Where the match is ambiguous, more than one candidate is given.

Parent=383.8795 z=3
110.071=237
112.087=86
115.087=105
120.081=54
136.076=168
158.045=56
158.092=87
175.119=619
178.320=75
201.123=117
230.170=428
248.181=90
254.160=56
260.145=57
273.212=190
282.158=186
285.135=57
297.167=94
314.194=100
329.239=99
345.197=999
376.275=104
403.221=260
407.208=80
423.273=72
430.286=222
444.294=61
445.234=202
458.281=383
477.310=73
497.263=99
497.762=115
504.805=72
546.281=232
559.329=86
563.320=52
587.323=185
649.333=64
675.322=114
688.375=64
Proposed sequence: (tmt)-DLETMRR
Confidence: 99%
Modifications: a TMT 6/10/11-plex tag on the N-terminus | Formula: C44[13C]4H85N14[15N]O15S | Precursor error: -0.7 ppm | Matched intensity: 65% | Bonds covered: 5 of 6 | Organism: Homo sapiens
Ion assignments: b1 345.20, y1 175.12, intact tag 230.17, b2 458.28, y6++ 403.22, y4-NH3 546.28, a2 430.29, y3-NH3 445.23, y4++ 282.16, b3 587.32, y5-NH3 675.32, y2-NH3 314.19, y1-NH3 158.09, a3 559.33, imm(R-NH3) 112.09, b4 688.38

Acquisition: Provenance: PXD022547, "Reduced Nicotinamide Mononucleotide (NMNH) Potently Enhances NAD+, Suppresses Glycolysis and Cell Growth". Organism of origin: Homo sapiens. Experimental condition: material: cultured cells. Protease for the digest: trypsin. Setup: Orbitrap Fusion Lumos, HCD.